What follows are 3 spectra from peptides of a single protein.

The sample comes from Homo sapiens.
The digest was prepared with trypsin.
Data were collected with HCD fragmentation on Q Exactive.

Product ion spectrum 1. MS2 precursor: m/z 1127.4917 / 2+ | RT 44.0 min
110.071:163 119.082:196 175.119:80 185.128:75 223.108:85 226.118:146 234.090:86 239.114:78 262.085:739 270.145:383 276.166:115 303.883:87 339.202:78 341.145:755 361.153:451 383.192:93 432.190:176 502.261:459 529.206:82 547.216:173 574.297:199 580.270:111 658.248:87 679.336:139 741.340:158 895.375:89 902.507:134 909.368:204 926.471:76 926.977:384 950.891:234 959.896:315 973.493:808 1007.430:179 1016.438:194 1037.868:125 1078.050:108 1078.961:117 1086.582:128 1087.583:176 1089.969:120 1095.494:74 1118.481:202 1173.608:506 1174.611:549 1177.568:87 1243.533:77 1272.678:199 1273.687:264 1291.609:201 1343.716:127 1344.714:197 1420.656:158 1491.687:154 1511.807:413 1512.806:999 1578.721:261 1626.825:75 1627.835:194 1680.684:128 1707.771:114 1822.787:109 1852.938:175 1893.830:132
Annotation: y2 +FG at 223.108; y5 +HTL at 574.297; y8 +KSL at 902.507; y10 +C[Carbamidomethyl]D at 1177.568; y11 +N at 1291.609; y12 +E at 1420.656; y13 +A at 1491.687; y14 +S at 1578.721; y15 +E at 1707.771; y16 +D at 1822.787; y17 +A at 1893.830; b2 +TC[Carbamidomethyl] at 262.085; b3 +V at 361.153; b4 +A at 432.190; b5 +D at 547.216; b15 at 1680.684; b16^2 +H at 909.368; b17^2 +T at 959.896; b18^2 +L at 1016.438; b19^2 +F at 1089.969; b5-H2O at 529.206; b6-H2O at 658.248; b17-H2O^2 at 950.891; b18-H2O^2 at 1007.430; a2 at 234.090; precursor-H2O^2 at 1118.481; imm(H) at 110.071
Proposed peptide: TC[Carbamidomethyl]VADESAENC[Carbamidomethyl]DKSLHTLFG
Est. probability: 0.99

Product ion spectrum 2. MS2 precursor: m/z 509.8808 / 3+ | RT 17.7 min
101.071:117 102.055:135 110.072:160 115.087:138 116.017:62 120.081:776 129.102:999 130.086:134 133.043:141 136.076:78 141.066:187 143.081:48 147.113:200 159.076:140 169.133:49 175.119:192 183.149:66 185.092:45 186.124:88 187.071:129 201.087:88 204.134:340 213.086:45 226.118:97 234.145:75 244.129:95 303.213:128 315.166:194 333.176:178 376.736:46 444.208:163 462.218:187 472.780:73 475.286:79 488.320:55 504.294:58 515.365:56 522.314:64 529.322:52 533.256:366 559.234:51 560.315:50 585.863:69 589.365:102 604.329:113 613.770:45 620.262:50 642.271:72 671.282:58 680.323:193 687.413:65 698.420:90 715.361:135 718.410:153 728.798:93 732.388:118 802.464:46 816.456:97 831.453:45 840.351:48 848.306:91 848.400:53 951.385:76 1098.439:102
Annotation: y1 +K at 147.113; y2 +G at 204.134; y3 +E at 333.176; y4 +E at 462.218; y5 +A at 533.256; y6 +F at 680.323; y7 +C[Carbamidomethyl] at 840.351; y9 +ET[Formyl] at 1098.439; y10^2 +K at 613.770; y11^2 +D at 671.282; y12^2 +D at 728.798; b2 +AD at 187.071; b5 +DKE at 559.234; b7 +T[Formyl]C[Carbamidomethyl] at 848.306; y1-H2O at 129.102; y1-NH3 at 130.086; y2-H2O at 186.124; y3-H2O at 315.166; y4-H2O at 444.208; y8-H2O at 951.385; a2 at 159.076; AE internal at 201.087; DK internal at 244.129; imm(E) at 102.055; imm(F) at 120.081; imm(C(cam)) at 133.043
Proposed peptide: ADDKET[Formyl]C[Carbamidomethyl]FAEEGK
Est. probability: 0.90

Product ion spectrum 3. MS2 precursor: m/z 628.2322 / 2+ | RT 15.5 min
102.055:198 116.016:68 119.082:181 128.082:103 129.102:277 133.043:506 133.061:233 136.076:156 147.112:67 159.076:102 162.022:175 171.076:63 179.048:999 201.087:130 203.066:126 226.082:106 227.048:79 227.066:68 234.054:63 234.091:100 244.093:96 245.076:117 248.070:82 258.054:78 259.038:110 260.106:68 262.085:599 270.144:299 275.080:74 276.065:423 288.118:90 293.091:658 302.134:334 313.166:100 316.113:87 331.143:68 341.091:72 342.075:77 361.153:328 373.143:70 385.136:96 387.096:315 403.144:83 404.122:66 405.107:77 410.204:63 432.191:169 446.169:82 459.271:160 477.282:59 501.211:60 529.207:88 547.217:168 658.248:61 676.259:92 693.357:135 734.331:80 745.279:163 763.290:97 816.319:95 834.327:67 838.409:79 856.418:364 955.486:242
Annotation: y1 +C[Carbamidomethyl] at 179.048; y2 +N at 293.091; b2 +TC[Carbamidomethyl] at 262.085; b3 +V at 361.153; b4 +A at 432.191; b5 +D at 547.217; b6 +E at 676.259; b7 +S at 763.290; b8 +A at 834.327; y2-H2O at 275.080; y2-NH3 at 276.065; y3-H2O at 404.122; y3-NH3 at 405.107; b5-H2O at 529.207; b6-H2O at 658.248; b7-H2O at 745.279; b8-H2O at 816.319; a2 at 234.091; SA internal at 159.076; AE internal at 201.087; EN-H2O internal at 226.082; DE-H2O internal at 227.066; EN internal at 244.093; DE internal at 245.076; C[Carbamidomethyl]V internal at 260.106; ESA internal at 288.118; ADE internal at 316.113; C[Carbamidomethyl]VA internal at 331.143; ADES internal at 403.144; C[Carbamidomethyl]VAD internal at 446.169; imm(E) at 102.055; imm(C(cam)) at 133.043
Proposed peptide: TC[Carbamidomethyl]VADESAENC[Carbamidomethyl]
Est. probability: 0.99

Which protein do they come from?
Albumin (ALB, P02768).

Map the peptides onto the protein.
TCVADESAENC (76-86), TCVADESAENCDKSLHTLFG (76-95), ADDKETCFAEEGK (585-597).

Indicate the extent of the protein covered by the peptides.
33 of its 609 residues (5%).